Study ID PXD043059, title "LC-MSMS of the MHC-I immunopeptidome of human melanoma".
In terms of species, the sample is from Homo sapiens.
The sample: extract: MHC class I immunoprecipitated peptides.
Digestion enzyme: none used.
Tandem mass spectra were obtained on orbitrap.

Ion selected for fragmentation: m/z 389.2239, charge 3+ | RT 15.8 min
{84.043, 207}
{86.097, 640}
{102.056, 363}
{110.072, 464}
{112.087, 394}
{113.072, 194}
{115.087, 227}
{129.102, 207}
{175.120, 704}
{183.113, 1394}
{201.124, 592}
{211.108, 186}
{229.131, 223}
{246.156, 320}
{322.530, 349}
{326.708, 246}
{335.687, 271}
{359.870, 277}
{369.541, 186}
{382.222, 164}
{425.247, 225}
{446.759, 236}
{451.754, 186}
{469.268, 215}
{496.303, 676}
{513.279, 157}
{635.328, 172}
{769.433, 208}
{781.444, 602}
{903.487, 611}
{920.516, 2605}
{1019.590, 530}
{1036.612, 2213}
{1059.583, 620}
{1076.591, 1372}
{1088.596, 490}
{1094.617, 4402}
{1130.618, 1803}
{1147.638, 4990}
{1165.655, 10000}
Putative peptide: EVRERIHRA - confident, 99%
Modifications: none
Molecular formula: C48H84N20O14
Monoisotopic mass: 1164.6476 Da
Precursor mass error: +2.0 ppm
Backbone bonds with an ion: 7 of 8
Protein: Transmembrane emp24 domain-containing protein 2 (TMED2, Q15363)
Position in protein: 152-160
Order not fixed by the main ion series: I6-H7
Fragment ions:
246.156: y2
496.303: y4
326.708: y5²⁺
781.444: y6
469.268: y7²⁺
1036.612: y8
335.687: b5²⁺
920.516: b7
1076.591: b8
229.131: y2-NH3
382.222: y6-H2O²⁺
1019.590: y8-NH3
211.108: b2-H2O
903.487: b7-NH3
451.754: b7-H2O²⁺
1059.583: b8-NH3
102.056: a1
201.124: a2
1165.655: precursor
86.097: immonium L/I
110.072: immonium H
112.087: immonium R-NH3